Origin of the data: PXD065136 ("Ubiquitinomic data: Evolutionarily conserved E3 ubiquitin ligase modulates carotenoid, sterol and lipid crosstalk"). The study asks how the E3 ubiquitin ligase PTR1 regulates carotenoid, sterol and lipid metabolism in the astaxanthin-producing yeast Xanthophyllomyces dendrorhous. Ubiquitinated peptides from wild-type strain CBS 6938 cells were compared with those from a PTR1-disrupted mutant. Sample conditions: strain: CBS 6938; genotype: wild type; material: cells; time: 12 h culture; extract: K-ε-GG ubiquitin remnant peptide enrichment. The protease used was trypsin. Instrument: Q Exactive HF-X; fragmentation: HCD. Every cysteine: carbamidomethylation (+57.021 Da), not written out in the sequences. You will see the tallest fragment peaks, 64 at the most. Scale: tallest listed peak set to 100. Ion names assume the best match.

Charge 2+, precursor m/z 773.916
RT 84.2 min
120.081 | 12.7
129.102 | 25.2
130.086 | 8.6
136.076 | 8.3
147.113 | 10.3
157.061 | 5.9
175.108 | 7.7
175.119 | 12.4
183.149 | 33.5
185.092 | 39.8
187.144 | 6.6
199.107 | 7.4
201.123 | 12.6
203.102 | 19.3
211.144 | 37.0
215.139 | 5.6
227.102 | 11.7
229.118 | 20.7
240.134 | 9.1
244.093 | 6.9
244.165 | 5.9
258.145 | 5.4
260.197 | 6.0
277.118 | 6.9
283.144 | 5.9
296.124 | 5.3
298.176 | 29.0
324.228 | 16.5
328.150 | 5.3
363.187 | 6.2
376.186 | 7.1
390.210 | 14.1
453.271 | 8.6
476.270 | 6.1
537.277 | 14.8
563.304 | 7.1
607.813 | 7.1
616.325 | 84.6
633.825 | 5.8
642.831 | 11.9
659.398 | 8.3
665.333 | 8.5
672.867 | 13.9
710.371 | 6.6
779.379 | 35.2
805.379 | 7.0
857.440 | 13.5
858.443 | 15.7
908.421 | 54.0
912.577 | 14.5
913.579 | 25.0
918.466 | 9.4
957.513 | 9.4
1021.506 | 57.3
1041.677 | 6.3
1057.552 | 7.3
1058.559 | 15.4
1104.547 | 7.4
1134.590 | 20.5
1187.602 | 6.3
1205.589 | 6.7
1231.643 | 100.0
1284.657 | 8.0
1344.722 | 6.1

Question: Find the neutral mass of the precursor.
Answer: 1545.817 Da [(m/z − 1.00728) × 2].

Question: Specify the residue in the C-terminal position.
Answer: It is arginine (R).

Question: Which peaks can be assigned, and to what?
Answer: 1231.643: y10, 616.325: y10++, 1021.506: y8, 908.421: y7, 185.092: b2-H2O, 211.144: int. LP, 779.379: y6, 183.149: int. LP-CO, 298.176: b3-H2O, 1134.590: y9, 203.102: b2, 324.228: int. LPL, 537.277: y4, 390.210: y3, 672.867: y11++, 120.081: immonium F, 175.119: y1, 453.271: int. PLLE, 665.333: y5, 175.108: a2, 607.813: y10-NH3++, 244.093: int. EN, 187.144: int. TL-CO, 1344.722: y11, 215.139: int. TL

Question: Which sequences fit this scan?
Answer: TTLPLLENQFSQR
Confidence: very high
Likely interfering peptide: SSSPETVFFSSELK, charge 2, m/z 772.88; its peaks: 147.113: y1, 260.197: y2, 476.270: y4, 563.304: y5, 710.371: y6, 857.440: y7, 1057.552: y9